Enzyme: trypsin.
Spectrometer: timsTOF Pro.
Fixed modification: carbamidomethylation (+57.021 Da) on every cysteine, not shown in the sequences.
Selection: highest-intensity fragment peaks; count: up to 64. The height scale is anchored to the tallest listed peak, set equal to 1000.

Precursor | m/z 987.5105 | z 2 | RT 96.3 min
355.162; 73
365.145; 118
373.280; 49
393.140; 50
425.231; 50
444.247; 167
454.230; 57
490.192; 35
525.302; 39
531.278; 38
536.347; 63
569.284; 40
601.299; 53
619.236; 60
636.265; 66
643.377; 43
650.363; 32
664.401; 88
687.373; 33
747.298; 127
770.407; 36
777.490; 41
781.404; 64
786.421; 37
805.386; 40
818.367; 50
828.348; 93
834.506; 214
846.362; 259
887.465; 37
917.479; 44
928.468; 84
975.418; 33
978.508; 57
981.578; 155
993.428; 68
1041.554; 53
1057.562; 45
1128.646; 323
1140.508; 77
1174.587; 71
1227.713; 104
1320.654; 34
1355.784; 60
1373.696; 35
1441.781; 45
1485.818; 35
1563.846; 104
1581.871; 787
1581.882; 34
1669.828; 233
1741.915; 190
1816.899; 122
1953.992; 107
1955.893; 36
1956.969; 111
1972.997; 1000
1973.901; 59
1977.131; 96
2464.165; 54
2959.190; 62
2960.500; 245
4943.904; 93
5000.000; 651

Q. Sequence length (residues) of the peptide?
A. Peptide length = 17 residues.

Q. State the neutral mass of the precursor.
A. The neutral mass is 1973.006 Da, from (m/z − 1.00728) × 2.

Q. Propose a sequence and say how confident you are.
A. GGDYPEQVFFGLQYILK
Probability correct: 0.99
Lower-ranked matches: n/a

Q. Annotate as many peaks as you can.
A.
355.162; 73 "int. PEQ"
365.145; 118 "a4"
373.280; 49 "y3"
393.140; 50 "b4"
425.231; 50 "unknown"
444.247; 167 "unknown"
454.230; 57 "int. PEQV"
490.192; 35 "b5"
525.302; 39 "unknown"
531.278; 38 "unknown"
536.347; 63 "y4"
569.284; 40 "unknown"
601.299; 53 "int. PEQVF"
619.236; 60 "b6"
636.265; 66 "unknown"
643.377; 43 "unknown"
650.363; 32 "unknown"
664.401; 88 "y5"
687.373; 33 "unknown"
747.298; 127 "b7"
770.407; 36 "unknown"
777.490; 41 "y6"
781.404; 64 "unknown"
786.421; 37 "unknown"
805.386; 40 "unknown"
818.367; 50 "a8"
828.348; 93 "b8-H2O"
834.506; 214 "y7"
846.362; 259 "b8"
887.465; 37 "unknown"
917.479; 44 "unknown"
928.468; 84 "unknown"
975.418; 33 "b9-H2O"
978.508; 57 "p-H2O(2+)"
981.578; 155 "y8"
993.428; 68 "b9"
1041.554; 53 "unknown"
1057.562; 45 "unknown"
1128.646; 323 "y9"
1140.508; 77 "b10"
1174.587; 71 "unknown"
1227.713; 104 "y10"
1320.654; 34 "unknown"
1355.784; 60 "y11"
1373.696; 35 "unknown"
1441.781; 45 "unknown"
1485.818; 35 "unknown"
1563.846; 104 "y13-H2O"
1581.871; 787 "y13"
1581.882; 34 "unknown"
1669.828; 233 "unknown"
1741.915; 190 "unknown"
1816.899; 122 "unknown"
1953.992; 107 "unknown"
1955.893; 36 "unknown"
1956.969; 111 "unknown"
1972.997; 1000 "unknown"
1973.901; 59 "unknown"
1977.131; 96 "unknown"
2464.165; 54 "unknown"
2959.190; 62 "unknown"
2960.500; 245 "unknown"
4943.904; 93 "unknown"
5000.000; 651 "unknown"